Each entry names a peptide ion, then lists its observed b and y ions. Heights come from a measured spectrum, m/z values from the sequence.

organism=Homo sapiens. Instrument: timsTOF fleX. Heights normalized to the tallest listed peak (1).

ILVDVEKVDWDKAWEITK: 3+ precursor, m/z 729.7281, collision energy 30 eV
(438.253 1.00) = y7 2+
(441.271 0.26) = b4
(747.404 0.57) = y6
(824.422 0.93) = y13 2+
(849.448 0.70) = b14 2+
(875.499 0.24) = y7
(931.470 0.88) = y15 2+
(981.004 0.61) = y16 2+
(1011.572 0.60) = b9
(1037.546 0.89) = y17 2+
(1312.678 0.51) = b11

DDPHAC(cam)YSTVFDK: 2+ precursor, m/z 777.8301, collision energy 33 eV
(409.208 0.68) = y3
(465.173 0.92) = b4
(536.210 0.65) = b5
(609.324 0.64) = y5
(696.241 0.89) = b6
(696.356 0.14) = y6
(859.304 0.21) = b7
(859.420 0.85) = y7
(946.336 0.39) = b8
(1019.450 0.15) = y8
(1047.384 0.35) = b9
(1090.487 1.00) = y9
(1146.452 0.14) = b10
(1227.546 0.59) = y10
(1293.521 0.29) = b11

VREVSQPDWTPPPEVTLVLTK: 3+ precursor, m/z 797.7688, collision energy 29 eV
(456.233 0.14) = b8 2+
(548.834 0.32) = y10 2+
(549.272 0.12) = b9 2+
(597.361 1.00) = y11 2+
(599.796 0.80) = b10 2+
(647.884 0.68) = y12 2+
(648.323 0.56) = b11 2+
(696.849 0.34) = b12 2+
(699.378 0.17) = b6
(740.924 0.27) = y13 2+
(773.513 0.25) = y7
(798.438 0.60) = y14 2+
(846.964 0.31) = y15 2+
(902.556 0.24) = y8
(911.458 0.31) = b8
(999.608 0.29) = y9
(1096.661 0.29) = y10
(1097.537 0.11) = b9
(1193.714 0.43) = y11
(1198.585 0.45) = b10
(1294.762 0.27) = y12
(1480.841 0.19) = y13

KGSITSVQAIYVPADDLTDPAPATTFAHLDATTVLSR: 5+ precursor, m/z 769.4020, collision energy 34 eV
(401.227 0.22) = b8 2+
(436.745 0.34) = b9 2+
(474.303 0.25) = y4
(493.287 0.42) = b10 2+
(574.320 0.15) = b6
(574.819 0.38) = b11 2+
(575.351 0.16) = y5
(592.325 0.63) = y11 2+
(624.353 0.37) = b12 2+
(673.388 0.11) = b7
(676.399 0.27) = y6
(716.383 0.16) = y13 2+
(747.436 0.20) = y7
(766.907 0.40) = y14 2+
(801.446 0.18) = b8
(802.426 0.37) = y15 2+
(823.425 0.35) = b16 2+
(850.952 0.34) = y16 2+
(862.463 0.15) = y8
(872.484 0.57) = b9
(879.967 0.30) = b17 2+
(886.471 0.31) = y17 2+
(930.491 0.23) = b18 2+
(934.997 1.00) = y18 2+
(975.547 0.28) = y9
(985.568 0.35) = b10
(992.510 0.20) = y19 2+
(1036.531 0.31) = b20 2+
(1043.034 0.26) = y20 2+
(1099.576 0.63) = y21 2+
(1112.606 0.05) = y10
(1148.631 0.17) = b11
(1183.643 0.20) = y11
(1247.699 0.16) = b12
(1250.122 0.30) = y24 2+

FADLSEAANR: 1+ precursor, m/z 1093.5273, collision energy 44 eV
(431.236 1.00) = y4
(663.298 0.11) = b6
(760.395 0.51) = y7
(805.373 0.75) = b8
(875.422 0.57) = y8

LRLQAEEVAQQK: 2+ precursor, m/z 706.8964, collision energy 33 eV
(474.267 0.76) = y4
(573.336 1.00) = y5
(582.372 0.14) = b5
(840.457 0.62) = b7
(939.526 0.14) = b8
(1010.563 0.84) = b9
(1138.621 0.22) = b10

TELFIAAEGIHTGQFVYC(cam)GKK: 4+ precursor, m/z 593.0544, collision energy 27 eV
(231.098 0.86) = b2
(344.182 0.52) = b3
(491.250 0.38) = b4
(492.260 0.11) = y4
(591.811 0.98) = b11 2+
(655.323 0.24) = y5
(662.827 0.62) = y11 2+
(747.880 0.43) = y13 2+
(808.409 0.83) = b15 2+
(812.401 1.00) = y14 2+
(847.920 0.77) = y15 2+
(883.438 0.92) = y16 2+
(939.980 0.70) = y17 2+
(1013.514 0.75) = y18 2+
(1086.540 0.13) = y9
(1324.647 0.25) = y11

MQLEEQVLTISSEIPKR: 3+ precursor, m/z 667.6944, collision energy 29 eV
(400.267 0.15) = y3
(515.798 1.00) = y9 2+
(729.425 0.62) = y6
(814.946 0.75) = y14 2+
(816.457 0.62) = y7
(858.403 0.65) = b7
(871.488 0.98) = y15 2+
(929.541 0.98) = y8
(971.487 0.68) = b8
(1143.673 0.62) = y10

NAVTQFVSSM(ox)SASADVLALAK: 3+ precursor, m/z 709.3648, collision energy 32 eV
(285.156 0.80) = b3
(402.271 0.38) = y4
(514.262 0.84) = b5
(515.355 0.67) = y5
(596.816 0.89) = y12 2+
(614.424 0.36) = y6
(640.332 0.65) = y13 2+
(661.330 0.64) = b6
(683.848 0.71) = y14 2+
(729.451 0.61) = y7
(733.382 0.83) = y15 2+
(760.399 0.75) = b7
(800.488 0.67) = y8
(806.916 0.70) = y16 2+
(847.431 0.26) = b8
(870.945 0.65) = y17 2+
(887.520 1.00) = y9
(921.469 0.21) = y18 2+
(934.463 0.55) = b9
(958.557 0.49) = y10
(1045.589 0.73) = y11
(1168.530 0.10) = b11
(1192.624 0.54) = y12
(1239.567 0.20) = b12
(1279.656 0.29) = y13
(1366.688 0.79) = y14
(1512.663 0.32) = b15

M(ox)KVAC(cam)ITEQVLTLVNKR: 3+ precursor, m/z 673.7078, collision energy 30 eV
(315.208 0.52) = y5 2+
(516.325 0.73) = y4
(629.409 0.52) = y5
(650.883 0.66) = y11 2+
(719.358 0.51) = b6
(730.457 1.00) = y6
(787.440 0.67) = y13 2+
(820.406 0.71) = b7
(822.959 0.28) = y14 2+
(843.541 0.56) = y7
(872.493 0.74) = y15 2+
(942.609 0.38) = y8
(1077.507 0.33) = b9
(1176.575 0.32) = b10
(1300.758 0.23) = y11

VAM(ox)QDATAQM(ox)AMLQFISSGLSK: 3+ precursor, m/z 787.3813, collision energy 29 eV
(347.229 0.48) = y3
(404.250 0.81) = y4
(419.737 0.09) = y8 2+
(483.766 1.00) = y9 2+
(491.282 0.34) = y5
(540.308 0.95) = y10 2+
(561.234 0.53) = b5
(578.314 0.74) = y6
(605.829 0.10) = y11 2+
(632.271 0.74) = b6
(691.398 0.75) = y7
(714.865 0.71) = y13 2+
(733.319 0.39) = b7
(804.356 0.27) = b8
(814.413 0.43) = y15 2+
(838.467 0.50) = y8
(864.937 0.73) = y16 2+
(932.414 0.52) = b9
(957.969 0.72) = y18 2+
(966.525 0.63) = y9
(1079.450 0.44) = b10
(1079.609 0.69) = y10
(1095.516 0.49) = y20 2+
(1150.487 0.39) = b11
(1281.527 0.50) = b12
(1281.687 0.26) = y12

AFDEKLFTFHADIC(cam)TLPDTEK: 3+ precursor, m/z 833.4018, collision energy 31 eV
(377.203 0.64) = y3
(463.182 0.66) = b4
(492.230 0.49) = y4
(589.283 0.98) = y5
(618.806 0.58) = b10 2+
(700.330 0.69) = y12 2+
(711.838 0.88) = b12 2+
(773.864 0.70) = y13 2+
(803.415 0.70) = y7
(848.395 1.00) = b14 2+
(897.922 0.71) = y15 2+
(954.464 0.86) = y16 2+
(955.461 0.58) = b16 2+
(963.445 0.25) = y8
(1018.512 0.56) = y17 2+
(1076.529 0.56) = y9
(1099.546 0.79) = b9
(1140.546 0.88) = y19 2+
(1262.593 0.20) = y11

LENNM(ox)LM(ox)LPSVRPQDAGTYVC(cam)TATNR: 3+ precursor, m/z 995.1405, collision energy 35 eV
(461.247 0.49) = y4
(855.405 0.46) = y15 2+
(878.375 0.26) = b7
(991.459 0.36) = b8
(996.981 1.00) = y18 2+
(1088.511 0.46) = b9
(1183.583 0.95) = y21 2+

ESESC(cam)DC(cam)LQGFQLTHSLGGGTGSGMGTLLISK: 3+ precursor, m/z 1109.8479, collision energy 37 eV
(460.313 0.68) = y4
(708.214 0.10) = b6
(731.466 0.29) = y7
(896.867 0.81) = b15 2+
(919.528 0.47) = y9
(996.925 0.28) = b17 2+
(1006.560 0.46) = y10
(1109.387 0.56) = b9
(1110.078 0.59) = y23 2+
(1174.107 0.61) = y24 2+
(1221.651 0.36) = y13
(1335.694 0.09) = y15
(1368.178 1.00) = y27 2+
(1535.810 0.53) = y17